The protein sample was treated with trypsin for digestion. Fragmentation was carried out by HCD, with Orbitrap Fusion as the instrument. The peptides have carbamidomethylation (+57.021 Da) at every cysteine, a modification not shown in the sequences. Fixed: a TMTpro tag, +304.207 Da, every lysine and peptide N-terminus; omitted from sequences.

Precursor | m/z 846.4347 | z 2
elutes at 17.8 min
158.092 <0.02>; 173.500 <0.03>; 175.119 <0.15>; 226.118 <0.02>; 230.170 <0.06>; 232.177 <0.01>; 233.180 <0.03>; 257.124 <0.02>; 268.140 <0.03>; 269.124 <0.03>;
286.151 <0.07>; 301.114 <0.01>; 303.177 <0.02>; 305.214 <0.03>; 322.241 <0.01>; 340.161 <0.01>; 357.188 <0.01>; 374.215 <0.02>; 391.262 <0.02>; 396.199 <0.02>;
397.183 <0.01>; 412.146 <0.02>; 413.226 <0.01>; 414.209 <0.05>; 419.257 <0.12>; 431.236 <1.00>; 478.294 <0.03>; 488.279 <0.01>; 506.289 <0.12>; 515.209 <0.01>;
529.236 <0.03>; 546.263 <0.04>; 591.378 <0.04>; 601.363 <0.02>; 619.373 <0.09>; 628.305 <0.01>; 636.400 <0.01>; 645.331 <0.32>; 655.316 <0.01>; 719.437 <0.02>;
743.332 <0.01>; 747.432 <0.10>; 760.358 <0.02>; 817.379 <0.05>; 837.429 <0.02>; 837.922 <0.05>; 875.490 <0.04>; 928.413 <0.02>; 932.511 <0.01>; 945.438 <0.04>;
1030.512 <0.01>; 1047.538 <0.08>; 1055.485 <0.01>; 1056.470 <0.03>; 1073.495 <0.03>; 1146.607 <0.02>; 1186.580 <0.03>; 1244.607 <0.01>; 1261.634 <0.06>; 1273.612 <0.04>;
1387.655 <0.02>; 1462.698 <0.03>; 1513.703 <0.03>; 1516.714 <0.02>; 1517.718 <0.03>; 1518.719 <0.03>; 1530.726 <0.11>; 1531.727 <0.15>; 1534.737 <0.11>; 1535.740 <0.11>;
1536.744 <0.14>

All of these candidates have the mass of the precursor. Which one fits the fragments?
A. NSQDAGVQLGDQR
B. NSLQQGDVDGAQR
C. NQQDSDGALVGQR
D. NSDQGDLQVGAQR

(B)

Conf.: 99%
Identified fragments: 158.092 [y1-NH3]; 175.119 [y1]; 257.124 [int. QQ]; 286.151 [y2-NH3]; 301.114 [int. QGD]; 303.177 [y2]; 305.214 [whole tag]; 357.188 [y3-NH3]; 374.215 [y3]; 391.262 [a1]; 413.226 [y4-H2O]; 414.209 [y4-NH3]; 419.257 [b1]; 431.236 [y4]; 478.294 [a2]; 488.279 [b2-H2O]; 506.289 [b2]; 529.236 [y5-NH3]; 546.263 [y5]; 591.378 [a3]; 601.363 [b3-H2O]; 619.373 [b3]; 628.305 [y6-NH3]; 645.331 [y6]; 719.437 [a4]; 743.332 [y7-NH3]; 747.432 [b4]; 760.358 [y7]; 817.379 [y8]; 837.429 [prec-H2O^2]; 837.922 [prec-NH3^2]; 875.490 [b5]; 928.413 [y9-NH3]; 932.511 [b6]; 945.438 [y9]; 1030.512 [b7-NH3]; 1047.538 [b7]; 1055.485 [y10-H2O]; 1056.470 [y10-NH3]; 1073.495 [y10]; 1146.607 [b8]; 1186.580 [y11]; 1244.607 [b9-NH3]; 1261.634 [b9]; 1273.612 [y12]